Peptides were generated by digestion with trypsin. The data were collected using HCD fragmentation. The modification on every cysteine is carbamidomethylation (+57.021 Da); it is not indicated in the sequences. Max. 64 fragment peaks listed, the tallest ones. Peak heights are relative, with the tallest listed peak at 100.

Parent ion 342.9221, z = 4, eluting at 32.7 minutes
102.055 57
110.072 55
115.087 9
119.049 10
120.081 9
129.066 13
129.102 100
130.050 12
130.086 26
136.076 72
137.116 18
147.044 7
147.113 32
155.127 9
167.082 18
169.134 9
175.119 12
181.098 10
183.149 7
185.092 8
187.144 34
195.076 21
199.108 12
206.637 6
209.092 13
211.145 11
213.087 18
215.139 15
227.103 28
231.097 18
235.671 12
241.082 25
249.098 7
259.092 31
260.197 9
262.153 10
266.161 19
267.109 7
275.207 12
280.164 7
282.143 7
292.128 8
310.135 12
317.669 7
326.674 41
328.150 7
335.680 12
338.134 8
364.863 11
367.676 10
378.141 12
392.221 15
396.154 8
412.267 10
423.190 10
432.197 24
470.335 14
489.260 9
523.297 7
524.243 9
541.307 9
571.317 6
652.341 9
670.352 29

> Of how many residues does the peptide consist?
Its length is 11 residues.

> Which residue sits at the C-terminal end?
It is lysine (K).

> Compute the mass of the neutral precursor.
The expression (m/z − 1.00728) × 4 evaluates to 1367.659 Da.

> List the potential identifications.
1. EEPETIEEHKK (confidence 0.99)

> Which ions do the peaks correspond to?
147.113 -> y1 | 275.207 -> y2 | 412.267 -> y3 | 206.637 -> y3 2+ | 541.307 -> y4 | 670.352 -> y5 | 335.680 -> y5 2+ | 392.221 -> y6 2+ | 259.092 -> b2 | 129.102 -> y1-H2O | 130.086 -> y1-NH3 | 523.297 -> y4-H2O | 262.153 -> y4-H2O 2+ | 652.341 -> y5-H2O | 326.674 -> y5-H2O 2+ | 241.082 -> b2-H2O | 338.134 -> b3-H2O | 102.055 -> a1 | 231.097 -> a2 | 328.150 -> a3 | 378.141 -> int. EEH-H2O | 396.154 -> int. EEH | 524.243 -> int. EEHK | 110.072 -> immonium H

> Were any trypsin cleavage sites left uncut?
Missed after K10; count 1.

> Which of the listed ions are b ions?
b2.

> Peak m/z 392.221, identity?
m/z 392.221, ion y6 2+, the last 6 residues (IEEHKK), charge 2+.